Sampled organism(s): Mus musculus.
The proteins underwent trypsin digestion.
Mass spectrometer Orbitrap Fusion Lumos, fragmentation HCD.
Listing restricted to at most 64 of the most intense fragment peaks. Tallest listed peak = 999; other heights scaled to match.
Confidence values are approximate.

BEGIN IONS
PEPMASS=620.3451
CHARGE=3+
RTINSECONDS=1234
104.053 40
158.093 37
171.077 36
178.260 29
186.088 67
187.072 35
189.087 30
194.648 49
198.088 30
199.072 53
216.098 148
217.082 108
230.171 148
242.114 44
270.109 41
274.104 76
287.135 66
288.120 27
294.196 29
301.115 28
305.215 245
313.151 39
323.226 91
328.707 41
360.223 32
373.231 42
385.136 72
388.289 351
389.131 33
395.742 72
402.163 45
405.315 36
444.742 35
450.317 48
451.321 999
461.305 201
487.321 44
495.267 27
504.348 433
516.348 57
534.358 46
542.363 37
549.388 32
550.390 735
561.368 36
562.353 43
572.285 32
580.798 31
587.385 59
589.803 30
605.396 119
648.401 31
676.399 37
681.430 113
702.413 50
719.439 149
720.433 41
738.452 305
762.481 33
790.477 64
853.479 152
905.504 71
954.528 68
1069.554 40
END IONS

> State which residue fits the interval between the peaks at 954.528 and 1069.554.
The spacing comes out at 115.026. That corresponds to aspartate (D), residue mass 115.027.

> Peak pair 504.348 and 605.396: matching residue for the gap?
Gap of 101.048 observed, consistent with residue mass 101.048 for threonine (T).

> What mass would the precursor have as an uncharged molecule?
(m/z − 1.00728) × 3 = 1858.013 Da.

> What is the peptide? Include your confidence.
AK(tmtpro)TNADTDGMVK(tmtpro)
Estimated probability: 0.99

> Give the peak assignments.
y1: 451.321
y2: 550.390
y3: 681.430
y4: 738.452
y5: 853.479
y6: 954.528
y7: 1069.554
b2: 504.348
b3: 605.396
b4: 719.439
b4++: 360.223
b5: 790.477
b5++: 395.742
b6: 905.504
b9++: 589.803
b2-NH3: 487.321
b3-H2O: 587.385
b3-H2O++: 294.196
b4-NH3: 702.413
b6-NH3++: 444.742
b7-NH3++: 495.267
b9-H2O++: 580.798
a5: 762.481
int(NA-CO): 158.093
int(NA): 186.088
int(AD): 187.072
int(DT-CO): 189.087
int(TN-H2O): 198.088
int(DT-H2O): 199.072
int(TN): 216.098
int(DT): 217.082
int(ADT-H2O): 270.109
int(TDG): 274.104
int(TNA): 287.135
int(ADT): 288.120
int(NAD): 301.115
int(DTDG): 389.131
int(TNAD): 402.163
int(K(tmtpro)T-H2O): 516.348
int(K(tmtpro)T): 534.358
int(K(tmtpro)TN): 648.401
imm(M): 104.053
cleaved tag: 305.215

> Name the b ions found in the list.
b2, b3, b4, b5, b6 and b9.

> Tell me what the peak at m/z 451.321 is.
m/z: 451.321 | Ion: y1 | Description: the last residue (K), charge 1+

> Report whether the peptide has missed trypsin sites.
1; cleavage was missed after K2.